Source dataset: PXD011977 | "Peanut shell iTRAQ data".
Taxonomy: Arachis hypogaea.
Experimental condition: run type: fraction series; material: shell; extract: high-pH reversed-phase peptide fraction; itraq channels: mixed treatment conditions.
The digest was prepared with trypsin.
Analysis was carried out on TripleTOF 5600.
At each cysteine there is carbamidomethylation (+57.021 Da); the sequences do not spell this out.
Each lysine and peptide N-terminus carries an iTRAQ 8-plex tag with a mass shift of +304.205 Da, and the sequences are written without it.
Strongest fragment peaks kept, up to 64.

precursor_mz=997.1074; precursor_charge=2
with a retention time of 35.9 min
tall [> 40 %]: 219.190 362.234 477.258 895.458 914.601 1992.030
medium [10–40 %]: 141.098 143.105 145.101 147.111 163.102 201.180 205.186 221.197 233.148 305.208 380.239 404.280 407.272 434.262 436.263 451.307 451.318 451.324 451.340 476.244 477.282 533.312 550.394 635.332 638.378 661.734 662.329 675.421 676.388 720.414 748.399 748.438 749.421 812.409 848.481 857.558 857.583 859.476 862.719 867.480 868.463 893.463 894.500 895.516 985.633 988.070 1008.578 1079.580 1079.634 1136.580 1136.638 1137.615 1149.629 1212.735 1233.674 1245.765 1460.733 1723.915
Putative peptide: GN[Deamidated]GTIFLAGPPLVK [0.99]
PTMs: deamidation on N2; Formula: C79[13C]14H153N21[15N]2O24; Theoretical neutral mass: 1992.1869 Da; Explained intensity: 29%; Backbone bonds with an ion: 10 of 13; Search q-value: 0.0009; Order not fixed by the main ion series: G3-T4, F6-L7, P11-L12
Peak assignments: b1+ (362.234), y1+ (451.318), b2+ (477.258), y2+ (550.394), b4+ (635.332), y5+ (857.583), y6+ (914.601), y7+ (985.633), b7+ (1008.578), b9+ (1136.638), b10+ (1233.674), y9+ (1245.765)